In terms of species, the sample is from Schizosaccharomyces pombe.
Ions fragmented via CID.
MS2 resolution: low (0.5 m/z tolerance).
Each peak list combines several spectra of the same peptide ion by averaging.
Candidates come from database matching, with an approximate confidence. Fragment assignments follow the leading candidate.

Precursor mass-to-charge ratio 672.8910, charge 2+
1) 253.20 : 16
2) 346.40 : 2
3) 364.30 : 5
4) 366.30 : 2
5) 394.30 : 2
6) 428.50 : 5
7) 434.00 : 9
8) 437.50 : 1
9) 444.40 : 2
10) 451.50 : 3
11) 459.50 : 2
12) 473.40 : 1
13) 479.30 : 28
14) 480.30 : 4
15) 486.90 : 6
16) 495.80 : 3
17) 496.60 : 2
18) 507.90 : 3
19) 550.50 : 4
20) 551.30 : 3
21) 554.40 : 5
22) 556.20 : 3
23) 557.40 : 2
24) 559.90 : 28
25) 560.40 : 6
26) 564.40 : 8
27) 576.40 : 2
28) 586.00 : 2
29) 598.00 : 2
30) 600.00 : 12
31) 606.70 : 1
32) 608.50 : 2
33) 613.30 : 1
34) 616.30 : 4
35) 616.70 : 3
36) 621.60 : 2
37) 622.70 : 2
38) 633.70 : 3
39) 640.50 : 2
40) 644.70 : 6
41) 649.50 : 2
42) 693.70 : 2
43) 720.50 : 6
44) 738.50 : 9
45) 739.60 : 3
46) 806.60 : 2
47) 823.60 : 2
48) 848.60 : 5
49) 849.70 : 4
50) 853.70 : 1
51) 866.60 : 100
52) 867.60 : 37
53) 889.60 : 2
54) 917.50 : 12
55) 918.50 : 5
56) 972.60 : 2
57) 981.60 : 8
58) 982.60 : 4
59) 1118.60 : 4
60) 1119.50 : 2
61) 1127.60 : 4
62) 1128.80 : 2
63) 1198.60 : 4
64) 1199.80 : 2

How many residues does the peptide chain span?
Residues: 13.

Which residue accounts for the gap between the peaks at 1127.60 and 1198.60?
The residue mass of alanine (A) is 71.04, which matches the gap of 71.00.

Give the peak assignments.
y9+ at 866.60; y9++ at 434.00; y10+ at 981.60; y11+ at 1118.60; y11++ at 559.90; b3+ at 364.30; b4+ at 479.30; b5+ at 576.40; b9+ at 917.50; b11+ at 1127.60; b12+ at 1198.60; b12++ at 600.00; y9-H2O+ at 848.60; b3-H2O+ at 346.40; b4+ 13C at 480.30; y9+ 13C at 867.60; b9+ 13C at 918.50; y10+ 13C at 982.60; y11+ 13C at 1119.50

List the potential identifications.
IIHDPGRGAPLAK
Confidence in the match: 99%